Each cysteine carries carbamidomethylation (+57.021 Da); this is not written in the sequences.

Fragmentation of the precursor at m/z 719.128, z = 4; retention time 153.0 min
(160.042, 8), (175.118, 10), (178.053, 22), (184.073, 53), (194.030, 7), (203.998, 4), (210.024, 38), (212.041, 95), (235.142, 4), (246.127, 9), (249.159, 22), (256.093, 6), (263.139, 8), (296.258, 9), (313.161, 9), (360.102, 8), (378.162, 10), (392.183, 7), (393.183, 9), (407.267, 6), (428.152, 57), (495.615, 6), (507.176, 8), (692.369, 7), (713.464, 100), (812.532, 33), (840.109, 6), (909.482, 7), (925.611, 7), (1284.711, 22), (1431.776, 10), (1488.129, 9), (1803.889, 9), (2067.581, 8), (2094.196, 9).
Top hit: YLDVYVFGVGSEIFDEDIVPLVTKR (probable, 90%)
Mods: none
Calculated mass: 2872.4899 Da
Intensity explained: 37%
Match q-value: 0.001
Source protein: C3/C5 convertase (LOC106563698, A0A1S3L2E5)
Taxon: Salmo salar
Residues the ladder does not order: Y1-D3, V4-V9, G10-I13, D15-D17, P20-K24
Identified fragments: 713.46: y6 | 812.53: y7 | 1284.71: y11 | 249.16: a2 | 175.12: y1 | 378.16: int. DVY | 1431.78: y12 | 360.10: int. DED | 909.48: y16++ | 392.18: b3 | 925.61: y8

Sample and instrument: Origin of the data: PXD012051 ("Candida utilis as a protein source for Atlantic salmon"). The sample was sourced from Salmo salar. The sample: material: blood plasma. Peptides were produced with trypsin as the protease. For these measurements the instrument was Q Exactive.